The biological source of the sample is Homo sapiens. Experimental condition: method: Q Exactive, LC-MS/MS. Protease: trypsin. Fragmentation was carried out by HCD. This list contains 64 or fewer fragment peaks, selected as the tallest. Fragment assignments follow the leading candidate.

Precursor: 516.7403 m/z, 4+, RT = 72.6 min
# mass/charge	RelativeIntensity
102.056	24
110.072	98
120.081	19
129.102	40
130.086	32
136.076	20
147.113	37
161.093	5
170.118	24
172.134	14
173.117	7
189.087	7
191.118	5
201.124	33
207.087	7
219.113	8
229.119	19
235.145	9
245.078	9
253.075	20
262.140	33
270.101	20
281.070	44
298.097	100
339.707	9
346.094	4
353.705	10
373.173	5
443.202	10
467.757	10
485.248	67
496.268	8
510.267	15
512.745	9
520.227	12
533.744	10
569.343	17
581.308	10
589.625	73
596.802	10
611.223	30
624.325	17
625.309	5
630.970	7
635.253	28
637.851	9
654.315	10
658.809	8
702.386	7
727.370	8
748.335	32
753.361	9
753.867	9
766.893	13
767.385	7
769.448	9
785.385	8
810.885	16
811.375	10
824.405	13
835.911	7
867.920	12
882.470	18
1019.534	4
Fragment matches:
102.056: immonium E
110.072: immonium H
129.102: y1-H2O
130.086: y1-NH3
147.113: y1
201.124: int. LD-CO
229.119: int. LD
245.078: int. DE
262.140: y2
270.101: a2
298.097: b2
373.173: y3-H2O
443.202: y7^2
485.248: y12^3
520.227: y4
533.744: b9^2
589.625: y15^3
611.223: b5
635.253: y5
658.809: b11^2
727.370: y12^2
748.335: y6
Proposed peptide: C(+57.02)HPTDERVALHLDEEDK (99%)
Formula: C85H134N26O32S | Monoisotopic mass: 2062.9378 Da | Mass error: -2.8 ppm | Matched intensity: 60% | From protein: Kynureninase (KYNU, Q16719) | Location: 22-38 | Taxon: Homo sapiens | Neutral mass: 2062.932 Da | Order not fixed by the main ion series: C1-H2, P3-D5, E6-A9